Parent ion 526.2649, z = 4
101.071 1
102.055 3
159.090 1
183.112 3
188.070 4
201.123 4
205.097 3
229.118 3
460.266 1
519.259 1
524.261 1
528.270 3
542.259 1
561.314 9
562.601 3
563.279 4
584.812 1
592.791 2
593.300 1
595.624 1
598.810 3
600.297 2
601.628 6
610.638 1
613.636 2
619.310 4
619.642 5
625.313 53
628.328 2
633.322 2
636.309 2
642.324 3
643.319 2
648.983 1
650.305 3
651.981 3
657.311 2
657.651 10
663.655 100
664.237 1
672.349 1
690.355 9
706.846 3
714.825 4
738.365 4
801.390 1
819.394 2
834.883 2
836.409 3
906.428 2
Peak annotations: 205.097 (y1+ +W) | 460.266 (y3+ +RV) | 561.314 (y4+ +T) | 690.355 (y5+ +E) | 819.394 (y6+ +E) | 906.428 (y7+ +S) | 738.365 (y12++) | 625.313 (y16+++) | 663.655 (y17+++ +D) | 229.118 (b2+ +ID) | 598.810 (b11++) | 642.324 (b12++ +S) | 706.846 (b13++ +E) | 600.297 (b16+++ +ETR) | 633.322 (b17+++ +V) | 672.349 (y5-H2O+) | 801.390 (y6-H2O+) | 836.409 (y14-NH3++) | 201.123 (a2+) | 101.071 (imm Q) | 102.055 (imm E) | 159.090 (imm W)
Peptide call: IDGQGRPRTSQSEETRVW
Confidence: 99%
Other possibilities: n/a
Molecular formula: C87H140N30O31
Cleavages seen: 10 of 17
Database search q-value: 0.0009
Observed mass: 2101.030 Da
Order taken from the database: G3-R6, P7-Q11

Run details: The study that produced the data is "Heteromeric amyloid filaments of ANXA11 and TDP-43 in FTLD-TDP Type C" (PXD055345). Source organism: Homo sapiens. Experimental condition: material: prefrontal cortex, sarkosyl-insoluble filament extract; clinical group: FTLD-TDP type C; extract: sarkosyl-insoluble, chymotrypsin digest; fraction: 3. Enzymatic digestion was performed using chymotrypsin. MS instrument: Q Exactive Plus | fragmentation: HCD.